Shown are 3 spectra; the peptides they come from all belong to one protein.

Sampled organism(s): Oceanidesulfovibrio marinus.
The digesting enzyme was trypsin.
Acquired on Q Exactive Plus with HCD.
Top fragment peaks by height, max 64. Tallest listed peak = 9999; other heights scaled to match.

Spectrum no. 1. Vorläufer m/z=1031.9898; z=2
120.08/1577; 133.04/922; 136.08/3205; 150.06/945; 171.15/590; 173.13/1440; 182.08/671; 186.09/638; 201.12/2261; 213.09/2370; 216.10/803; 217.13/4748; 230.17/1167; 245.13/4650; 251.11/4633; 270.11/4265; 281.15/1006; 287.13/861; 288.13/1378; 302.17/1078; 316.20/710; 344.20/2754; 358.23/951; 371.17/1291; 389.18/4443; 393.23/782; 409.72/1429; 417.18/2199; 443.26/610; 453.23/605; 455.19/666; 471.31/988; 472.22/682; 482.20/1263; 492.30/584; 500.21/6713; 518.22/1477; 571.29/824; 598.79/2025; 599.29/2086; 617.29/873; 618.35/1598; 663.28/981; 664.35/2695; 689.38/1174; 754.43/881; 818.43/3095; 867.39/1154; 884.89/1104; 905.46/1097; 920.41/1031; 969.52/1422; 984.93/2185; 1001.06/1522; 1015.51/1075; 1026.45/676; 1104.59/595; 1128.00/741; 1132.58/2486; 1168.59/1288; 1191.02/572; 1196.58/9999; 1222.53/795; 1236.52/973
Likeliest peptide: [TMT6plex]-QLM[Oxidation]AESQYPDGFTVTM
How sure: 0.99
Fragment ions: [(120.08, "immonium F"), (136.08, "immonium Y"), (150.06, "y1"), (230.17, "whole tag"), (251.11, "y2"), (270.11, "internal-PDG"), (302.17, "internal-TVT"), (358.23, "b1"), (389.18, "internal-QYP"), (417.18, "internal-PDGF"), (471.31, "b2"), (518.22, "internal-PDGFT"), (617.29, "internal-PDGFTV"), (618.35, "b3"), (689.38, "b4"), (754.43, "b5-CH4SO"), (818.43, "b5"), (867.39, "y8"), (905.46, "b6"), (969.52, "b7-CH4SO"), (1015.51, "b7-H2O"), (1132.58, "b8-CH4SO"), (1168.59, "a8"), (1196.58, "b8")]

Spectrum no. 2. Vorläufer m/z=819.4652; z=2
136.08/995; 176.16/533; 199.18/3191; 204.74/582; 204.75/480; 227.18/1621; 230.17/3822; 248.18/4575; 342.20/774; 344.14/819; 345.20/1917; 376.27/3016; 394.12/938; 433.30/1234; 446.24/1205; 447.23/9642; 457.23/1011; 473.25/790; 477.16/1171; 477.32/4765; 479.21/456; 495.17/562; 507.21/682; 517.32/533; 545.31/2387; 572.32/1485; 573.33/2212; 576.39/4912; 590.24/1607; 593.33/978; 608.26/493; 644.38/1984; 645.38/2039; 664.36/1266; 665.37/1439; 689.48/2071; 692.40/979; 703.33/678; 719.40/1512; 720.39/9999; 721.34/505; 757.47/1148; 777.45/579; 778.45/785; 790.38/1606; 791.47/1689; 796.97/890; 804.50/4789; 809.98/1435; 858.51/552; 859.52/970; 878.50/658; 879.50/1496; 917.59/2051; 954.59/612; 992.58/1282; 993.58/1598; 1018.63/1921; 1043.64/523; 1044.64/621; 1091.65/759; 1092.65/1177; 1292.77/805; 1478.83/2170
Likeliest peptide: IIDDYTIDIVTK[TMT6plex]
How sure: 0.99
Fragment ions: [(136.08, "immonium Y"), (199.18, "a2"), (227.18, "b2"), (230.17, "whole tag"), (342.20, "b3"), (344.14, "internal-IDD"), (376.27, "y1"), (394.12, "internal-DDY"), (457.23, "b4"), (477.32, "y2"), (495.17, "internal-DDYT"), (507.21, "internal-IDDY"), (576.39, "y3"), (689.48, "y4"), (703.33, "b6-H2O"), (721.34, "b6"), (804.50, "y5"), (917.59, "y6"), (1018.63, "y7")]

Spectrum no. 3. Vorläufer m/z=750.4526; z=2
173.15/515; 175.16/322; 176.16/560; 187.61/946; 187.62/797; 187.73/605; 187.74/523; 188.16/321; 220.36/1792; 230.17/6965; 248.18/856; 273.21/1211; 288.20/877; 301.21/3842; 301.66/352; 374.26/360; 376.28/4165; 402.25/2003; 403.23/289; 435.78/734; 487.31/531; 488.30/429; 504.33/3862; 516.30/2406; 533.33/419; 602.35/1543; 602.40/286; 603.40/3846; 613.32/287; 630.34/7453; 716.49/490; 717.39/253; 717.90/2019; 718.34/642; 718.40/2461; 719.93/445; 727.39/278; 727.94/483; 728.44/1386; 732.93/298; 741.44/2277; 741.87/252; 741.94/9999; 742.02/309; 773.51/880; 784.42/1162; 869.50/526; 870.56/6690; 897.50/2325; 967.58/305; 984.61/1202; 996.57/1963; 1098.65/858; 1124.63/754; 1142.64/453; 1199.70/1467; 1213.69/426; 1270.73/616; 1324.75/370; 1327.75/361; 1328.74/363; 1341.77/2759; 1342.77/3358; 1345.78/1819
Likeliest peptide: [TMT6plex]-ATNNPGIVQK[TMT6plex]
How sure: 0.99
Fragment ions: [(230.17, "whole tag"), (273.21, "a1"), (301.21, "b1"), (374.26, "a2"), (376.28, "y1"), (402.25, "b2"), (435.78, "y6 2+"), (487.31, "y2-NH3"), (488.30, "a3"), (504.33, "y2"), (516.30, "b3"), (602.35, "a4"), (603.40, "y3"), (613.32, "b4-NH3"), (630.34, "b4"), (716.49, "y4"), (727.39, "b5"), (741.44, "parent-H2O 2+"), (741.94, "parent-NH3 2+"), (773.51, "y5"), (784.42, "b6"), (869.50, "a7"), (870.56, "y6"), (897.50, "b7"), (967.58, "y7-NH3"), (984.61, "y7"), (996.57, "b8"), (1098.65, "y8"), (1124.63, "b9"), (1199.70, "y9")]

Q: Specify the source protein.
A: ABC transporter substrate-binding protein (DQK91_19555, A0A6P1ZEQ2).

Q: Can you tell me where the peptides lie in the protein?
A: IIDDYTIDIVTK (128-139), ATNNPGIVQK (297-306), QLMAESQYPDGFTVTM (341-356).

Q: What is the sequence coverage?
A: The peptides cover 38 of the 516 residues, i.e. 7%.